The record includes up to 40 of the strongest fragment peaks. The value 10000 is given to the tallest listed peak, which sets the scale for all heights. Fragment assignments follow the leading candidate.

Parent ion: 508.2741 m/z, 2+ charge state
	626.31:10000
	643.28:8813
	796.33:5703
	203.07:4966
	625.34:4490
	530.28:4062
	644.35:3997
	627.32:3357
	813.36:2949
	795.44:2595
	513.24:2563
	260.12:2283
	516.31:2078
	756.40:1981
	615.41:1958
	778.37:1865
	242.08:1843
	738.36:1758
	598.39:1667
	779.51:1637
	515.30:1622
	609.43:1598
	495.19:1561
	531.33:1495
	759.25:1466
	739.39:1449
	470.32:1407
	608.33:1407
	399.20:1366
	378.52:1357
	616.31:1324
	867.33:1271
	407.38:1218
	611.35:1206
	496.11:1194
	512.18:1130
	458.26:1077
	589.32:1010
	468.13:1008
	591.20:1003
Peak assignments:
  203.07 y2 +AL
  260.12 y3 +G
  530.28 b5
  643.28 b6 +L
  756.40 b7 +L
  813.36 b8 +G
  242.08 y3-18
  399.20 b4-17
  512.18 b5-18
  513.24 b5-17
  625.34 b6-18
  738.36 b7-18
  795.44 b8-18
  796.33 b8-17
  867.33 b9-17
  531.33 b5 iso1
  644.35 b6 iso1
Best hit: QGTENLLGAL
Estimated probability: 90%
Alternative assignments: none
Molecular formula: C43H74N12O16; Theoretical neutral mass: 1014.5346 Da; Precursor error: -0.9 ppm; Share of listed intensity explained: 55%; Bonds covered: 4 of 9; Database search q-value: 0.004; Residues whose order the peaks leave open: Q1-N5, A9-L10

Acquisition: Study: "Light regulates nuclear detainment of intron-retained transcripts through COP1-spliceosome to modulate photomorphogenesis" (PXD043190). Origin (species): Arabidopsis thaliana. Experimental condition: genotype: DCS5 overexpression (YFP tag); treatment: immunoprecipitation bait DCS5 (YFP tag). Protein cleavage by trypsin. MS instrument: Orbitrap Fusion | fragmentation: HCD. MS2 resolution: low (0.5 m/z tolerance).